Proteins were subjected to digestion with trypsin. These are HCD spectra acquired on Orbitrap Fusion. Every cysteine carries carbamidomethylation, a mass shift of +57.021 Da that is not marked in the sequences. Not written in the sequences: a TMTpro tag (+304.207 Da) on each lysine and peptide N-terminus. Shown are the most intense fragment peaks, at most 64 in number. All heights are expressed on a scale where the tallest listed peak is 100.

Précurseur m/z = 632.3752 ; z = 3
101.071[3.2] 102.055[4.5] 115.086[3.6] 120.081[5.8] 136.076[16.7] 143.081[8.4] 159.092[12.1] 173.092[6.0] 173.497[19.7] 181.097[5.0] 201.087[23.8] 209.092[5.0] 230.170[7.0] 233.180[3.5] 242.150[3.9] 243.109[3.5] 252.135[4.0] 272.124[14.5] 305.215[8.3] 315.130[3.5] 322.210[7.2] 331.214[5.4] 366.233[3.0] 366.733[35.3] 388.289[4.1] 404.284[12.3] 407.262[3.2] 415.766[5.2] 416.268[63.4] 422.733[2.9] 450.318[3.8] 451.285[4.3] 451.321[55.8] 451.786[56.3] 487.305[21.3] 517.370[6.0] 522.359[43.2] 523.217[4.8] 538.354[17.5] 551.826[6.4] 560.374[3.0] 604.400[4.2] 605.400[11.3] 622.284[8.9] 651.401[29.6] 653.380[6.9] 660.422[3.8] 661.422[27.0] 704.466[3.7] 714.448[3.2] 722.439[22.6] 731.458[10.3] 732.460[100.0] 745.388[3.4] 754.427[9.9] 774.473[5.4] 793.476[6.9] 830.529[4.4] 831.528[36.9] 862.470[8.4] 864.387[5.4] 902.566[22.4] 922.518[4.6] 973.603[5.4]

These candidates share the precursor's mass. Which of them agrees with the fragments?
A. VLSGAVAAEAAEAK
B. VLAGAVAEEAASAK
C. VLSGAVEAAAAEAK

(A)

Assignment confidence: very strong, 99%
Assignments: {"102.055": "imm. E", "115.086": "int. AA-CO", "143.081": "int. AA", "173.092": "int. AE-CO", "201.087": "int. AE", "242.150": "int. AVA", "272.124": "int. AAE", "305.215": "cleaved tag", "404.284": "b1", "451.321": "y1", "517.370": "b2", "522.359": "y2", "604.400": "b3", "651.401": "y3", "661.422": "b4", "704.466": "a5", "714.448": "b5-H2O", "722.439": "y4", "732.460": "b5", "793.476": "y5", "831.528": "b6", "902.566": "b7", "922.518": "y6", "973.603": "b8"}